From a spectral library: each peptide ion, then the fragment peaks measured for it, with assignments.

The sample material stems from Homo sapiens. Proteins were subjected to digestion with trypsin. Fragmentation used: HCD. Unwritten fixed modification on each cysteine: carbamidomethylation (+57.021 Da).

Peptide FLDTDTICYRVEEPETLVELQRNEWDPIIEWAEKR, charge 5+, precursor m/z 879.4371
120.080, 685 immonium F
129.102, 72
159.091, 138 immonium W
175.119, 164 y_1
183.149, 121 internal PI-CO
189.087, 92 internal DT-CO
199.071, 50 internal DT-H2O
211.144, 74 internal PI
217.081, 135 internal DT
227.102, 70 internal EP
229.118, 72 internal LD
233.164, 1000 a_2
261.159, 265 b_2
303.213, 134 y_2
310.139, 94 internal PET-H2O
314.098, 50 internal DTD-H2O
328.149, 54 internal PET
332.108, 61 internal DTD
345.189, 65 y_5^2+
376.186, 131 b_3
415.145, 98
432.255, 52 y_3
433.155, 97 internal DTDT
466.252, 84 y_7^2+
503.292, 167 y_4
571.320, 273 y_9^2+
689.371, 277 y_5
818.413, 331 y_6
837.351, 56
867.492, 91
931.497, 492 y_7
942.438, 55
1034.000, 51
1042.035, 74 y_16^2+
1044.581, 61 y_8
1071.479, 114
1106.557, 138 y_17^2+
1141.634, 300 y_9
1156.094, 111 y_18^2+
1170.550, 108
1196.583, 51 y_28^3+
1196.922, 169 y_28^3+ isotope
1213.133, 113
1224.566, 82
1234.619, 105
1256.662, 67 y_10
1263.162, 53 y_20^2+
1263.660, 129 y_20^2+ isotope
1268.298, 113
1300.967, 50
1306.645, 131
1331.128, 56
1331.631, 121
1340.659, 64
1346.629, 68
1376.208, 107 y_22^2+
1382.584, 108
1388.652, 51
1389.146, 162
1439.170, 67
1439.671, 161
1488.182, 69
1496.680, 167 b_12-NH3
1497.184, 350
Probability: 99%